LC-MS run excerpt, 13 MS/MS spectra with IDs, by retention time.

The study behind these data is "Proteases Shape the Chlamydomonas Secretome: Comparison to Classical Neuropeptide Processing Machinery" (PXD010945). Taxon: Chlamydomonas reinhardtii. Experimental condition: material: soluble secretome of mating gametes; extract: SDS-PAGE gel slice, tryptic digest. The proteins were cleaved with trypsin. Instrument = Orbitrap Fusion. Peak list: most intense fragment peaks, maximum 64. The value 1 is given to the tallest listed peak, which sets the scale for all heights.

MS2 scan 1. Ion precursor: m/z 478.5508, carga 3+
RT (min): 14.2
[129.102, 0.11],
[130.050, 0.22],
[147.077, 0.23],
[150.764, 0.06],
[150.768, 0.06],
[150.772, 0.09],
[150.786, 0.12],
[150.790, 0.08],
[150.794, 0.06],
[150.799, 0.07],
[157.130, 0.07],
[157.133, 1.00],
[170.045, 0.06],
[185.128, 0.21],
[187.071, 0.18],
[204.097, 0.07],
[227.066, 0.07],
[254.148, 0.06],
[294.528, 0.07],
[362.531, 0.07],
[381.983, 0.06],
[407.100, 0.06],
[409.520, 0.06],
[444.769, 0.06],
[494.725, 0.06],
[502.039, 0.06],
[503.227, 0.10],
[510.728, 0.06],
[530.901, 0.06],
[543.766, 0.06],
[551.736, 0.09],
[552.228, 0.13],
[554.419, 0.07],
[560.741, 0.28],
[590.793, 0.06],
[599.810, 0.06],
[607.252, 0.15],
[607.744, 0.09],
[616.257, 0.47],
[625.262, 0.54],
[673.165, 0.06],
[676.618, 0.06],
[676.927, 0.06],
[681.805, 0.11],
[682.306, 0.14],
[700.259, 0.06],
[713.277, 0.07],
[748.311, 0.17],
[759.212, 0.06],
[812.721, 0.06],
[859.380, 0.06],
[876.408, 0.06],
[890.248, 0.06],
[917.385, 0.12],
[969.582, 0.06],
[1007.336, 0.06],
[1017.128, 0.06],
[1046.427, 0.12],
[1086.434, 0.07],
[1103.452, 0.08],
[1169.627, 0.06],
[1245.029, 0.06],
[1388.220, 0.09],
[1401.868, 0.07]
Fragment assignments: 130.050 y1-NH3 | 147.077 y1 | 157.133 a2 | 185.128 b2 | 187.071 y2-NH3 | 204.097 y2 | 503.227 y9++ | 551.736 y10-H2O++ | 552.228 y10-NH3++ | 560.741 y10++ | 616.257 y6-NH3 | 625.262 y11++ | 681.805 y12++ | 682.306 y12++ isotope | 748.311 y7 | 859.380 y8-NH3 | 876.408 y8 | 1103.452 y10-NH3
Peptide call: ALEDEKDKDGEGQ
Confidence: 0.99
Modifications: none; Calculated mass: 1432.6318 Da; Bond coverage: 8 of 12; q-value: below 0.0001; Order taken from the database: D7-E11

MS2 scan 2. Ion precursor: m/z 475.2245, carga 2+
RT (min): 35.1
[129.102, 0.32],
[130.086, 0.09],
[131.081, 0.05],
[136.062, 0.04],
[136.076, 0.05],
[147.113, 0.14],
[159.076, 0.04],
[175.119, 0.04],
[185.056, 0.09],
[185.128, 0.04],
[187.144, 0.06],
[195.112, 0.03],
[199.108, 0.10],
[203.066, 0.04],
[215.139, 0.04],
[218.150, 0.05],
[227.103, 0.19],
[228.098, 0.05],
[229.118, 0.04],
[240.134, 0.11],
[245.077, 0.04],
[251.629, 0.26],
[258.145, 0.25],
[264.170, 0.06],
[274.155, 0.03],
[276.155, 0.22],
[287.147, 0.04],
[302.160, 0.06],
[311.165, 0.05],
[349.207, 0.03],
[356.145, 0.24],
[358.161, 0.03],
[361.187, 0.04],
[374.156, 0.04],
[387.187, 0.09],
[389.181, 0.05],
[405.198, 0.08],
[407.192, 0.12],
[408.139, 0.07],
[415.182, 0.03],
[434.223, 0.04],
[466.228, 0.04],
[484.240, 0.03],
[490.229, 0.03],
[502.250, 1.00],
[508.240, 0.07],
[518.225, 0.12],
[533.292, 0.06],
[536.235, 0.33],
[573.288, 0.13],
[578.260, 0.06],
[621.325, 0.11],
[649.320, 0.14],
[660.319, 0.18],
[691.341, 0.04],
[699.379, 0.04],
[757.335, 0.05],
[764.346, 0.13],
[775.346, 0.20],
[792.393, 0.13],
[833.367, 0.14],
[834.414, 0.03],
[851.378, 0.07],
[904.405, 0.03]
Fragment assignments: 131.081 a2 | 159.076 b2 | 175.119 y1 | 240.134 b3-H2O | 258.145 b3 | 361.187 y3 | 387.187 y7-H2O++ | 389.181 b4 | 490.229 a5 | 518.225 b5
Peptide call: SAVMEADAR
Confidence: 0.90
Modifications: none; Calculated mass: 948.4335 Da; Bond coverage: 6 of 8; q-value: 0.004; Order taken from the database: S1-A2, D7-A8

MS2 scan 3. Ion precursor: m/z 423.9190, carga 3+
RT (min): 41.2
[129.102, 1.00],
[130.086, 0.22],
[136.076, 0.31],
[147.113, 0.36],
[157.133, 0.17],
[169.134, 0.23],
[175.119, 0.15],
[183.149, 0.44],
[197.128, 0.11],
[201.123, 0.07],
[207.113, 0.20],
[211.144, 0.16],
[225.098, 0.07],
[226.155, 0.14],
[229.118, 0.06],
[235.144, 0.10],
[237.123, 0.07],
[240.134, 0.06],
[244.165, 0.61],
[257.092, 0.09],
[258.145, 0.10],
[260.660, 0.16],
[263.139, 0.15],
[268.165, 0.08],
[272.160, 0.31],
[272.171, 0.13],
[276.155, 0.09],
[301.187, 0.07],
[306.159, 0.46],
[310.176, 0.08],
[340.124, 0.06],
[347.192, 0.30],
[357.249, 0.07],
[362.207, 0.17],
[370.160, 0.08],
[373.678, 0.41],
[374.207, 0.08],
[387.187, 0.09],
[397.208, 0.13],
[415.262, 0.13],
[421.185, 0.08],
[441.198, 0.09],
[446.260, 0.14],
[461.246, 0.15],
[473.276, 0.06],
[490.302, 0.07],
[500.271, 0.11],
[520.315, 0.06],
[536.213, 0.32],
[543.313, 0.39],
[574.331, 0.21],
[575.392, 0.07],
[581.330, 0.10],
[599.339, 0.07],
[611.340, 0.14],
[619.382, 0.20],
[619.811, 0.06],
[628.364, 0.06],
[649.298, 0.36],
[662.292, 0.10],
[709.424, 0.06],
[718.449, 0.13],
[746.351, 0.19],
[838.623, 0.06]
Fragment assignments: 129.102 y1-H2O | 130.086 y1-NH3 | 147.113 y1 | 240.134 b2-H2O | 258.145 b2 | 268.165 internal PVA | 272.160 y5++ | 276.155 y2 | 347.192 y3 | 370.160 b3-NH3 | 387.187 b3 | 397.208 internal PVAE | 446.260 y4 | 500.271 b4 | 543.313 y5 | 611.340 b5-NH3 | 628.364 b5 | 709.424 b6-H2O
Peptide call: KEEIKVPVAEK
Confidence: 0.99
Modifications: none; Calculated mass: 1268.7340 Da; Bond coverage: 9 of 10; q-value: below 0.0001; Order taken from the database: K1-E2
Probably co-isolated: KVYVLPK, 2+, precursor 423.78. Ions: 244.165 y2 | 357.249 y3 | 490.302 b4 | 619.382 y5 | 718.449 y6

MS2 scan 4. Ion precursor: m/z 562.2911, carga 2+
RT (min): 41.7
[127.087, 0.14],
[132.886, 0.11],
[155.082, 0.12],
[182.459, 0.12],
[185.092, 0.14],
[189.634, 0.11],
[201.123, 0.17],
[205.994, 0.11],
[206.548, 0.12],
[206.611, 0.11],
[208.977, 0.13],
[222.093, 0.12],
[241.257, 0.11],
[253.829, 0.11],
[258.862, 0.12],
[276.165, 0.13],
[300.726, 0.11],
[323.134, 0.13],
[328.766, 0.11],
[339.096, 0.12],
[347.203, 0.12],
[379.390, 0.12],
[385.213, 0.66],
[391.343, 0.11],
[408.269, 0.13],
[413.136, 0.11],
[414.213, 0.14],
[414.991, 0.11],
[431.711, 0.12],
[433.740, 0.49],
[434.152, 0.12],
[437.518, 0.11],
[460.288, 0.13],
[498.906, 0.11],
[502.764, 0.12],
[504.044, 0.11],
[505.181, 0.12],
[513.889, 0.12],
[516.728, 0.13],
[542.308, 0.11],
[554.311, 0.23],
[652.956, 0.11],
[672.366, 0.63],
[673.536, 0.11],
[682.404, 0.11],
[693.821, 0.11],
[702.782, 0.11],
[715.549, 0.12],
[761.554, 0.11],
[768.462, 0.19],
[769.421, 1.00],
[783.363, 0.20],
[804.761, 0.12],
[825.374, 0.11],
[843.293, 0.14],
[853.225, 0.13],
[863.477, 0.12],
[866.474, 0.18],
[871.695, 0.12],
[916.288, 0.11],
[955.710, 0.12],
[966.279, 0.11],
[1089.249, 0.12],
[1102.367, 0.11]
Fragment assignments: 276.165 y2 | 347.203 y3 | 385.213 y7++ | 433.740 y8++ | 460.288 y4 | 672.366 y6 | 769.421 y7 | 866.474 y8
Peptide call: EAGPPPDLATR
Confidence: 0.99
Modifications: none; Calculated mass: 1122.5669 Da; Bond coverage: 6 of 10; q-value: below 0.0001; Order taken from the database: E1-G3, P6-D7, T10-R11

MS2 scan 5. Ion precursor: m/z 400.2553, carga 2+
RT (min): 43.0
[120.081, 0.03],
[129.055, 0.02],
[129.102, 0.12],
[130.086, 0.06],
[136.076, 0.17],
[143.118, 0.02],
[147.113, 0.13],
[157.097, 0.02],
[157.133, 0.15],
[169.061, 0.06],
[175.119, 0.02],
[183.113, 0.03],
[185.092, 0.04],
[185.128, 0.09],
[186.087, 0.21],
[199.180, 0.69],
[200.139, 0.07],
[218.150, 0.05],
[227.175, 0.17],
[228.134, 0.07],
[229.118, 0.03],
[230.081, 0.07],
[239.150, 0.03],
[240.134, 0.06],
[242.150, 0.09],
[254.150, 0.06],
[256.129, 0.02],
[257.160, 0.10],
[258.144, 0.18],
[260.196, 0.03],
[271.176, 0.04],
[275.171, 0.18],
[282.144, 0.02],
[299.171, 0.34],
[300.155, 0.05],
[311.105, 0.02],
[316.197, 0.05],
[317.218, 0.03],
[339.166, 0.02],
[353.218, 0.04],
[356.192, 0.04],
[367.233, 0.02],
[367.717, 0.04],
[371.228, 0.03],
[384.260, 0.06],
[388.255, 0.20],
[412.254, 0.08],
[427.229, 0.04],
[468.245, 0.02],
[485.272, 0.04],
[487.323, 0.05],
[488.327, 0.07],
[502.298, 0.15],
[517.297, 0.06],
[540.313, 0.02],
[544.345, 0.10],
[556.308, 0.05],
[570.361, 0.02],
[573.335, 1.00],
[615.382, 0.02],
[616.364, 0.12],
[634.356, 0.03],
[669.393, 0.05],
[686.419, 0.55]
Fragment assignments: 129.102 y1-H2O | 130.086 y1-NH3 | 147.113 y1 | 186.087 internal AN | 199.180 a2 | 200.139 internal NL-CO | 227.175 b2 | 228.134 internal NL | 242.150 internal LQ | 257.160 y2-H2O | 258.144 y2-NH3 | 275.171 y2 | 299.171 internal LAN | 356.192 internal NLQ | 371.228 y3-NH3 | 384.260 a4 | 388.255 y3 | 412.254 b4 | 427.229 internal ANLQ | 485.272 y4-NH3 | 502.298 y4 | 556.308 y5-NH3 | 573.335 y5 | 669.393 y6-NH3 | 686.419 y6
Peptide call: ILANLQK
Confidence: 0.90
Modifications: none; Calculated mass: 798.4963 Da; Bond coverage: 6 of 6; Order taken from the database: none
Probably co-isolated: ALAGVAGLK, 2+, precursor 400.26. Ions: 185.128 b2 | 260.196 y2 | 317.218 y3 | 487.323 y5 | 540.313 b7 | 544.345 y6 | 615.382 y7

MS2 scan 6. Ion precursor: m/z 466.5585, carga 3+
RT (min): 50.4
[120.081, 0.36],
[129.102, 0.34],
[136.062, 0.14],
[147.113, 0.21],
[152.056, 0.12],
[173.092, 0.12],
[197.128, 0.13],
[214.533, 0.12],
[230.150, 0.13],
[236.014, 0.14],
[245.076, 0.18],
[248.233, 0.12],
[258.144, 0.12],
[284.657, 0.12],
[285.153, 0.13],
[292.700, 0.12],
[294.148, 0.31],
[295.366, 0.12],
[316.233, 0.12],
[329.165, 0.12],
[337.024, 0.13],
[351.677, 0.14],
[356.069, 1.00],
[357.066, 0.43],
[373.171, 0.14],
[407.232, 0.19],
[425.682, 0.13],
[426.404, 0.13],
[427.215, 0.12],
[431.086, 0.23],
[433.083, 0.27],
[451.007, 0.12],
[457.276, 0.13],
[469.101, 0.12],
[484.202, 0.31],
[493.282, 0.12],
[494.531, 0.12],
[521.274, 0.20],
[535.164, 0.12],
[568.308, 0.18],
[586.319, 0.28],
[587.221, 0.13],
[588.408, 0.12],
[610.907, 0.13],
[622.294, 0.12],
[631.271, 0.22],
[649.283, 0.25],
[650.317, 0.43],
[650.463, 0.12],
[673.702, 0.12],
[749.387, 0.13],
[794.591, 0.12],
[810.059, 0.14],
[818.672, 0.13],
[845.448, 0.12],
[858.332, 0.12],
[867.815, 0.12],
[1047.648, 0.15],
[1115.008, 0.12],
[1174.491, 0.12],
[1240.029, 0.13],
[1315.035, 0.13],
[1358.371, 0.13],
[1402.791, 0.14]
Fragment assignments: 120.081 immonium F | 129.102 y1-H2O | 147.113 y1 | 230.150 a2 | 258.144 b2 | 294.148 y2 | 373.171 b3 | 407.232 y3 | 457.276 y4-CH4SO | 484.202 b4-H2O | 521.274 y4 | 586.319 y5-CH4SO | 631.271 b5-H2O | 649.283 b5 | 650.317 y5 | 749.387 y6
Peptide call: EKDEFVENIM[+15.9949]K
Confidence: 0.99
Modifications: oxidation on M10; Calculated mass: 1396.6544 Da; Bond coverage: 8 of 10; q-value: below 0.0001; Order taken from the database: E1-K2, E4-F5

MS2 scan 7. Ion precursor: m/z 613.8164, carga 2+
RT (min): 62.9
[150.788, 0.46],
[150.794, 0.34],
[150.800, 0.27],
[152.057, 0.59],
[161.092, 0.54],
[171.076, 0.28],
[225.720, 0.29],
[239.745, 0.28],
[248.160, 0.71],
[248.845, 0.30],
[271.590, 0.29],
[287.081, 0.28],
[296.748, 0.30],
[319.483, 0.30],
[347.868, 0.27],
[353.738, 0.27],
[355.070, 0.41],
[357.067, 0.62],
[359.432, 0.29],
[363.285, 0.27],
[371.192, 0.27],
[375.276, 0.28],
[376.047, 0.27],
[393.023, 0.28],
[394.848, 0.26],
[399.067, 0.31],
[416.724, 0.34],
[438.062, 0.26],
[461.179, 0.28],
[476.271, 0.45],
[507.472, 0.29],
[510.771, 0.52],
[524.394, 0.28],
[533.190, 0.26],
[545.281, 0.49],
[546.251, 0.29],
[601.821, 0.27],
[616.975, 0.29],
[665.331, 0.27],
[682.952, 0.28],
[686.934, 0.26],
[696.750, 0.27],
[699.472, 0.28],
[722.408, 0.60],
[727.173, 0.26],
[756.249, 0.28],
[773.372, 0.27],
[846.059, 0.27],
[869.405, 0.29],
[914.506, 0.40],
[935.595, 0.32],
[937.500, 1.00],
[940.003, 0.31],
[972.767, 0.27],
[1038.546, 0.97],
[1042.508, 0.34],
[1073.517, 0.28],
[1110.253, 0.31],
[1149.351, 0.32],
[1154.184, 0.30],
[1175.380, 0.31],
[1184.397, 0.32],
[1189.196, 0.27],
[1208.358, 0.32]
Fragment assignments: 161.092 a2 | 171.076 b2-H2O | 248.160 y2 | 476.271 y4 | 510.771 y10-H2O++ | 722.408 y6 | 937.500 y9 | 1038.546 y10
Peptide call: TSTGSAFVLDTK
Confidence: 0.90
Modifications: none; Calculated mass: 1225.6190 Da; Bond coverage: 5 of 11; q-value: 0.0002; Order taken from the database: T1-S2, G4-A6, F7-V8, L9-D10, T11-K12

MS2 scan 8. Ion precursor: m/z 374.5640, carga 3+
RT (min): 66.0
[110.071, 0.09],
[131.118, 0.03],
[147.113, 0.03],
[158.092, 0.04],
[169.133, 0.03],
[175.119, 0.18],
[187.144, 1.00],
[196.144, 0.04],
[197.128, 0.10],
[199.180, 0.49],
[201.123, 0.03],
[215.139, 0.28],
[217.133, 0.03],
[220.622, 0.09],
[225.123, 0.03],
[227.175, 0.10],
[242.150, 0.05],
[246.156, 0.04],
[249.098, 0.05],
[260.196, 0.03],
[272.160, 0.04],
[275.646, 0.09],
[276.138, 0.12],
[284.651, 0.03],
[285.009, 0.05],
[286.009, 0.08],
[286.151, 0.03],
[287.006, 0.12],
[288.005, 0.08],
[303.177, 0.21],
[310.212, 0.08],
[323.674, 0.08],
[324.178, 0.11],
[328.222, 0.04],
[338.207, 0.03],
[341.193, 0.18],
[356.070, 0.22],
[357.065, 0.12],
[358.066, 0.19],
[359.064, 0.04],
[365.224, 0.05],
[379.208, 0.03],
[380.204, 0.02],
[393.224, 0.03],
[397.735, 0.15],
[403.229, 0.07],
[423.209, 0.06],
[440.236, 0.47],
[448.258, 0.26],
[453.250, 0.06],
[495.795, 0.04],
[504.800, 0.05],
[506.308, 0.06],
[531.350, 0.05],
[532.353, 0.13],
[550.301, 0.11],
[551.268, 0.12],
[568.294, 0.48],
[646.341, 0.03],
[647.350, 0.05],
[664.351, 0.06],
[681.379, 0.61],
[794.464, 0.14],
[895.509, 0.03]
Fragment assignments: 110.071 immonium H | 158.092 y1-NH3 | 175.119 y1 | 187.144 internal LT-CO | 197.128 internal LT-H2O | 199.180 a2 | 215.139 internal LT | 220.622 y4++ | 227.175 b2 | 242.150 internal LQ | 246.156 y2 | 276.138 y5-NH3++ | 284.651 y5++ | 286.151 y3-NH3 | 303.177 y3 | 310.212 b3-H2O | 328.222 b3 | 341.193 y6++ | 379.208 internal LQH | 397.735 y7++ | 423.209 y4-NH3 | 440.236 y4 | 448.258 y8++ | 495.795 y9-H2O++ | 504.800 y9++ | 551.268 y5-NH3 | 568.294 y5 | 664.351 y6-NH3 | 681.379 y6 | 794.464 y7 | 895.509 y8
Peptide call: LLTLLQHGAR
Confidence: 0.99
Modifications: none; Calculated mass: 1120.6717 Da; Bond coverage: 9 of 9; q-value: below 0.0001; Order taken from the database: none

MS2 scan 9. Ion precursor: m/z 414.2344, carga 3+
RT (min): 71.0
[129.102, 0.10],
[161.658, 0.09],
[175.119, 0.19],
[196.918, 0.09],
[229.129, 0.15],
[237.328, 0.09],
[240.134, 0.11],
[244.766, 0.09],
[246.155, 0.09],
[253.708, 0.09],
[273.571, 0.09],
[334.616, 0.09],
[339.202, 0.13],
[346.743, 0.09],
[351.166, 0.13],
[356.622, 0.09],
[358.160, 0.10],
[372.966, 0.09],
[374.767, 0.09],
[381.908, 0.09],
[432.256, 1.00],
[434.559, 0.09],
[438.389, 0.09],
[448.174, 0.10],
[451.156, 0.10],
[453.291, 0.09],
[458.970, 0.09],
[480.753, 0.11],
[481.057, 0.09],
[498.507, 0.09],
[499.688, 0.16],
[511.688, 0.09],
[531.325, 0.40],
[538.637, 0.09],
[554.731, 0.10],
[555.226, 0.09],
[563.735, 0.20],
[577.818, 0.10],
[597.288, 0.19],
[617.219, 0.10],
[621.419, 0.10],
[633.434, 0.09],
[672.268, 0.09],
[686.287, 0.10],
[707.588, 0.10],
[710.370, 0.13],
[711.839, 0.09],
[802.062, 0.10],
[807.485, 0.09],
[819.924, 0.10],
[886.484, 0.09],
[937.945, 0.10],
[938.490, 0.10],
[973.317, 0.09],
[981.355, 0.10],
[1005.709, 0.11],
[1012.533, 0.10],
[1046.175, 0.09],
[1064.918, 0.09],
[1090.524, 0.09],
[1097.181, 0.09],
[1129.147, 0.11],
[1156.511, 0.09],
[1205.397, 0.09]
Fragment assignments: 175.119 y1 | 229.129 y2-NH3 | 240.134 b2 | 246.155 y2 | 339.202 b3 | 358.160 internal VEE | 432.256 y4 | 531.325 y5 | 597.288 b5 | 710.370 b6
Peptide call: [-17.0265]-QKVEEIVSVAR
Confidence: 0.99
Modifications: cyclisation to pyroglutamate on the N-terminus; Calculated mass: 1239.6823 Da; Bond coverage: 7 of 10; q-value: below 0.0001; Order taken from the database: Q1-K2, S8-V9

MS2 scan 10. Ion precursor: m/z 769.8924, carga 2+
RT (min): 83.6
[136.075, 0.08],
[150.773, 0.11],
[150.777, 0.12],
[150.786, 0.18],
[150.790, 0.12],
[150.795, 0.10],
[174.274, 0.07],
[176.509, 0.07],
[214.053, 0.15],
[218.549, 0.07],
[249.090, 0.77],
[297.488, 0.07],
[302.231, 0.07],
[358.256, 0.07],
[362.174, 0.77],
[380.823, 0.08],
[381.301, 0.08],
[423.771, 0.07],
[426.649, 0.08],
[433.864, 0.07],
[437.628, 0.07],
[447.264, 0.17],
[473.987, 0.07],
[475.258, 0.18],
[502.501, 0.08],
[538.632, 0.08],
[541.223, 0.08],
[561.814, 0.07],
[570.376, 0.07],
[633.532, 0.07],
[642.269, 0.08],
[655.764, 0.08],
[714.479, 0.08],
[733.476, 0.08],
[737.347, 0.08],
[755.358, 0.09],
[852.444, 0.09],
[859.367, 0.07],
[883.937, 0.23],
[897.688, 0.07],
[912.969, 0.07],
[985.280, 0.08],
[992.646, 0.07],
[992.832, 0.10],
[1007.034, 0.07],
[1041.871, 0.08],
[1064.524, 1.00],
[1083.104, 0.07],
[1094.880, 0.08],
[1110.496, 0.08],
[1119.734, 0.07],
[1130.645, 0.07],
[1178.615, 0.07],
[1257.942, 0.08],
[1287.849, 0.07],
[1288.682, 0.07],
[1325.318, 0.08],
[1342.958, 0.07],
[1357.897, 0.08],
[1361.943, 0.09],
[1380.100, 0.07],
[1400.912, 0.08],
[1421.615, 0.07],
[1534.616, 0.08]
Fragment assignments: 136.075 immonium Y | 249.090 b2 | 362.174 b3 | 447.264 a4 | 475.258 b4 | 541.223 internal PDAAAD | 852.444 y8 | 1064.524 y10
Peptide call: TM[+15.9949]IIPDAAADTLYK
Confidence: 0.90
Modifications: oxidation on M2; Calculated mass: 1537.7698 Da; Bond coverage: 4 of 13; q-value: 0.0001; Order taken from the database: T1-M2, P5-D6, A7-K14

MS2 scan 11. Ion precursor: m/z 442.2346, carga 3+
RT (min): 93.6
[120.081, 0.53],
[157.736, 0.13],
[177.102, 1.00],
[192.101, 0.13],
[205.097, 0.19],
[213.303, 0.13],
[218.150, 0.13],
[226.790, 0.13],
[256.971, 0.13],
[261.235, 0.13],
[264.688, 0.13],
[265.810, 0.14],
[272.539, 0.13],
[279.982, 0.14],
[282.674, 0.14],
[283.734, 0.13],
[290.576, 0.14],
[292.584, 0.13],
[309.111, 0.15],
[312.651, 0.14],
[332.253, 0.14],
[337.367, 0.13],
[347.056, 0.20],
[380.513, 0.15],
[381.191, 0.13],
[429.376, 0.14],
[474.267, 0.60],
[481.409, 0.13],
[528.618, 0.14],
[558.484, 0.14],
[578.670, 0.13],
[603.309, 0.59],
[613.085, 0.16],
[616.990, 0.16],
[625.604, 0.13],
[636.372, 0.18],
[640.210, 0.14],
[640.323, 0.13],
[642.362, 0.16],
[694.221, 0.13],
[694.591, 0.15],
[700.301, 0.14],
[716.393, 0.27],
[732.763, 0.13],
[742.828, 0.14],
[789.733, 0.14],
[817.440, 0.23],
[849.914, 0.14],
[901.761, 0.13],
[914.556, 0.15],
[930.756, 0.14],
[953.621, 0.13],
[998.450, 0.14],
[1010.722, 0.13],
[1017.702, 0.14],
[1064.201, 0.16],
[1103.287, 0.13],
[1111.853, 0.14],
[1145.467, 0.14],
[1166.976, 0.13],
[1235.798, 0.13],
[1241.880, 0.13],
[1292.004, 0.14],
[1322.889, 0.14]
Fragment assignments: 120.081 immonium F | 177.102 a2 | 205.097 b2 | 218.150 y2 | 474.267 y5 | 603.309 y6 | 716.393 y7 | 817.440 y8
Peptide call: GFGFVTLEANAAK
Confidence: 0.99
Modifications: none; Calculated mass: 1323.6823 Da; Bond coverage: 6 of 12; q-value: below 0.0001; Order taken from the database: G1-F2, G3-V5, A9-A11, A12-K13

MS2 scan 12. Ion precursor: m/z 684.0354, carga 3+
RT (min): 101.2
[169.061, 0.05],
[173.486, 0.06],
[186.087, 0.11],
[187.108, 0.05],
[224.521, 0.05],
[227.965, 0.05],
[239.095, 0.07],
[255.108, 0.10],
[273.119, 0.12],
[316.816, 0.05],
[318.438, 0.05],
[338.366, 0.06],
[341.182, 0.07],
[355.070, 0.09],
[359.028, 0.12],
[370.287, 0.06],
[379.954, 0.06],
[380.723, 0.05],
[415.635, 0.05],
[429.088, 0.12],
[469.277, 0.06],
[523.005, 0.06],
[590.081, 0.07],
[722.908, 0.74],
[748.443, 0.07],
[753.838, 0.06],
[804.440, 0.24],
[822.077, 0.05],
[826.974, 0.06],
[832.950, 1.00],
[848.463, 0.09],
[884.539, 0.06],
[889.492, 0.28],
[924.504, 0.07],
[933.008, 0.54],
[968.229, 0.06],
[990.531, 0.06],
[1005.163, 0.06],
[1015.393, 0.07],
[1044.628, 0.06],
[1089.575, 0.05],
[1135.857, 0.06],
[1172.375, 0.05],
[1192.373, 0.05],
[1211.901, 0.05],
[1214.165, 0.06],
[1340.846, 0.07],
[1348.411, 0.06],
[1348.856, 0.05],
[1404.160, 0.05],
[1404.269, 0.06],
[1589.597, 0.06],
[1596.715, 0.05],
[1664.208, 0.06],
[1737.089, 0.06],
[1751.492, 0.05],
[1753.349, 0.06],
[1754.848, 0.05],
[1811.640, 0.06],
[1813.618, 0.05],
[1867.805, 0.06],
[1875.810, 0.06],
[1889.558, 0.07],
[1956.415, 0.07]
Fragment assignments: 169.061 b2-NH3 | 186.087 b2 | 255.108 b3-H2O | 273.119 b3 | 722.908 y13++ | 804.440 y14++ | 832.950 y15++ | 848.463 y8 | 889.492 y16++ | 933.008 y17++
Peptide call: ANSLGYPVMIRPSYVLGGR
Confidence: 0.90
Modifications: none; Calculated mass: 2049.0830 Da; Bond coverage: 6 of 18; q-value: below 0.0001; Order taken from the database: A1-N2, P7-R11, P12-R19

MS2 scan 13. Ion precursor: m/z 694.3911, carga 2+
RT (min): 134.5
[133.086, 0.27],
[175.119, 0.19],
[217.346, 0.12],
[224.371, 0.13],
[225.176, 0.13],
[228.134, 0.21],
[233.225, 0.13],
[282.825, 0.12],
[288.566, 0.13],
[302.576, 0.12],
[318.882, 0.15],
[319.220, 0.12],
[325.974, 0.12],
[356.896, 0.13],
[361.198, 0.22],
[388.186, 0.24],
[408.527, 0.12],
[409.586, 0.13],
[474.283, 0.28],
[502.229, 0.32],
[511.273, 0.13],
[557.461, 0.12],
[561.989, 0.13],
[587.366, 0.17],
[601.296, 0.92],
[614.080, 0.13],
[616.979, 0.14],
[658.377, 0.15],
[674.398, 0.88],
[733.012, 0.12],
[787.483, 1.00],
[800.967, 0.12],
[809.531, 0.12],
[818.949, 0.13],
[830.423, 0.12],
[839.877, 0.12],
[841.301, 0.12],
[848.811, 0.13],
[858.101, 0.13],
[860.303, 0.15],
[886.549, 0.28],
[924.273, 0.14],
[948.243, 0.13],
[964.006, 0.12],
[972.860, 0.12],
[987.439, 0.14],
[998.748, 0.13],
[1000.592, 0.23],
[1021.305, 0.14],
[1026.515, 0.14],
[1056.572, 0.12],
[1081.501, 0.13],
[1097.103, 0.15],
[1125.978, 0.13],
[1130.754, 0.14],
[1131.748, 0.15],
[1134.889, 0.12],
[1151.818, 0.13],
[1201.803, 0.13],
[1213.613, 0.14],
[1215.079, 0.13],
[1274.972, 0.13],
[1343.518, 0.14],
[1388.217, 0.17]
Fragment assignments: 175.119 y1 | 361.198 y2 | 388.186 b3 | 474.283 y3 | 502.229 b4 | 587.366 y4 | 601.296 b5 | 674.398 y5 | 787.483 y6 | 886.549 y7 | 1000.592 y8
Peptide call: [-17.0265]-QYLNVLSIIWR
Confidence: 0.99
Modifications: cyclisation to pyroglutamate on the N-terminus; Calculated mass: 1386.7660 Da; Bond coverage: 8 of 10; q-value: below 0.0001; Order taken from the database: Q1-L3